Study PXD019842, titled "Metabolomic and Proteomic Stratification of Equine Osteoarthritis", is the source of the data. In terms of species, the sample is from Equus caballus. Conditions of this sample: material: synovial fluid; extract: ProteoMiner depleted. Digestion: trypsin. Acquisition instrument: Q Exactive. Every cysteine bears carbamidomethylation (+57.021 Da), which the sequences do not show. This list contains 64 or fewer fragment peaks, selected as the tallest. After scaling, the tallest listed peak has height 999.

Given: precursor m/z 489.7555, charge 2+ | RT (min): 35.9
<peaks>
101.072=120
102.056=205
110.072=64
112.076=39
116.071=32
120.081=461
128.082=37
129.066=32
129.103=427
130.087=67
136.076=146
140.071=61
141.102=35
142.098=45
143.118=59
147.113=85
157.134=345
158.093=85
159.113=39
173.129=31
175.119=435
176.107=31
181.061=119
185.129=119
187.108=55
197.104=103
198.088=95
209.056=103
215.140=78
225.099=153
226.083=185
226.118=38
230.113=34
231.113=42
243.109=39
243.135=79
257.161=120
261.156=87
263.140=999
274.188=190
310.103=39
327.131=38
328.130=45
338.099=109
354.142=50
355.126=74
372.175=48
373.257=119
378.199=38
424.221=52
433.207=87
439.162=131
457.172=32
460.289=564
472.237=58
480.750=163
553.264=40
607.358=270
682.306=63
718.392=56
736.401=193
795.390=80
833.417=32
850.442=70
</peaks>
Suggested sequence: QNEFSVVR (99%)
PTMs: none
Elemental formula: C42H67N13O14
Share of listed intensity explained: 46%
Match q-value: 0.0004
Taxon: Equus caballus
Measured neutral mass: 977.496 Da
Order not shown by the fragments: none
Peak identities: 175.119 = y1, 274.188 = y2, 373.257 = y3, 460.289 = y4, 607.358 = y5, 736.401 = y6, 850.442 = y7, 243.109 = b2, 158.093 = y1-NH3, 257.161 = y2-NH3, 718.392 = y6-H2O, 833.417 = y7-NH3, 225.099 = b2-H2O, 226.083 = b2-NH3, 354.142 = b3-H2O, 355.126 = b3-NH3, 101.072 = a1, 480.750 = parent-H2O^2+, 159.113 = int SV-CO, 187.108 = int SV, 102.056 = E immonium, 120.081 = F immonium